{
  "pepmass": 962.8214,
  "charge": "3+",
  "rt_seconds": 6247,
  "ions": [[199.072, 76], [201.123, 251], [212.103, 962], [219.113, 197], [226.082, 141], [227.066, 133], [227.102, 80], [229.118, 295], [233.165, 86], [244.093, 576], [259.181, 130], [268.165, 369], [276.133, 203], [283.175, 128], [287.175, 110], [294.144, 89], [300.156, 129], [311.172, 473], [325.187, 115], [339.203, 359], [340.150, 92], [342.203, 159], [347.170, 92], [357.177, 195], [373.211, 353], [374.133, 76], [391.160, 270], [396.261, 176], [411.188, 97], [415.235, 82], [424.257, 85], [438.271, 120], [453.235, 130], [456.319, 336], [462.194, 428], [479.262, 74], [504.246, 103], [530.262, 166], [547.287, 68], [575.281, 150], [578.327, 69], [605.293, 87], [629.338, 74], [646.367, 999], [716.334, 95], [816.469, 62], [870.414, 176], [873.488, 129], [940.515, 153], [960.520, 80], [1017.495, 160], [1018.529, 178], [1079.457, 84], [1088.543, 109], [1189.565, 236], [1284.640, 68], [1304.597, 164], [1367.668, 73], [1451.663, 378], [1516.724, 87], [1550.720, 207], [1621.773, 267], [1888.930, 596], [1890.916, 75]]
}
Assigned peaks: b2 219.113, internal VPA 268.165, y5-H2O^2 294.144, internal PNV 311.172, internal LPN 325.187, internal PAVA 339.203, internal DIL 342.203, b3 347.170, internal QDI 357.177, y3 373.211, internal FQD 391.160, internal LPNV 424.257, internal ILPN 438.271, b4 462.194, internal PNVPA 479.262, y4 504.246, a5 547.287, b5 575.281, internal PNVPAV 578.327, y5 605.293, y6-NH3 716.334, y7 870.414, y8 1017.495, y10 1189.565, y11 1304.597, y12 1451.663, y13 1550.720, y14 1621.773, y17 1888.930
Call: AFQDILPNVPAVAVFDTAFHQTMPEK
Confidence in the match: very high, 99%
Modifications: none; Molecular formula: C133H200N32O38S; Calculated monoisotopic mass: 2885.4422 Da; Precursor mass error: +0.1 ppm; Intensity explained: 48%; Backbone bonds with an ion: 15 of 25; Source protein: Acetate kinase (ackA, A0A0B6ANN3); Species: Priestia megaterium

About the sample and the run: Source organism: Priestia megaterium NBRC 15308 = ATCC 14581. Recorded for this sample: strain: NBRC 15308 (ATCC 14581). The enzyme used for digestion was trypsin. Analysis was carried out on Q Exactive.